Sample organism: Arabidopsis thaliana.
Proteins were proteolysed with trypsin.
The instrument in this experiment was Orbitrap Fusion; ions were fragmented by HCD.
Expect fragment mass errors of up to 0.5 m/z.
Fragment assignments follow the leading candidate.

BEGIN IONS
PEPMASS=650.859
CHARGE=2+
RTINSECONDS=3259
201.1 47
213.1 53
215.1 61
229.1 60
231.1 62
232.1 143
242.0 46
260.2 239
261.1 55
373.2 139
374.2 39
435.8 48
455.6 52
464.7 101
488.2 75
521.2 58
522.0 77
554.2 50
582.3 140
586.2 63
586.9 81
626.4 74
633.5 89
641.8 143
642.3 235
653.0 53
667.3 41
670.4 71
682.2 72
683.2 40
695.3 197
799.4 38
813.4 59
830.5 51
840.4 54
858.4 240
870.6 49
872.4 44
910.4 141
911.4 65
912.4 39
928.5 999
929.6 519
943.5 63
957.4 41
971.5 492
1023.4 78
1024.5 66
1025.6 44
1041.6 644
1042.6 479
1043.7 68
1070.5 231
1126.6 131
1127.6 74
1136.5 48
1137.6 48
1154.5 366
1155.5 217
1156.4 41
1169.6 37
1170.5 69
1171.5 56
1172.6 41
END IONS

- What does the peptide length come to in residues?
  11 residues long.

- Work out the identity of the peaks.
  260.2 (y2 +IK); 373.2 (y3 +I); 488.2 (y4 +D); 870.6 (y7 +RLI); 435.8 (y7(2+)); 1042.6 (y9 +GD); 813.4 (b7); 928.5 (b8 +D); 464.7 (b8(2+)); 1041.6 (b9 +I); 1154.5 (b10 +I); 682.2 (b6-18); 910.4 (b8-18); 1023.4 (b9-18); 1136.5 (b10-18); 231.1 (a2); 1126.6 (a10); 641.8 (prec-18(2+)); 374.2 (y3 isotope); 929.6 (b8 isotope); 1043.7 (y9 isotope); 1155.5 (b10 isotope)

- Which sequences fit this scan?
  EEGDRLIDIIK
Confidence: secure
Alternatives: none

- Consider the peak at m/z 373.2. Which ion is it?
  What appears at m/z 373.2 is y3, namely the last 3 residues (IIK), charge 1+.

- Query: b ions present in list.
  b7, b8, b9 and b10.

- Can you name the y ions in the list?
  y2, y3, y4, y7 and y9.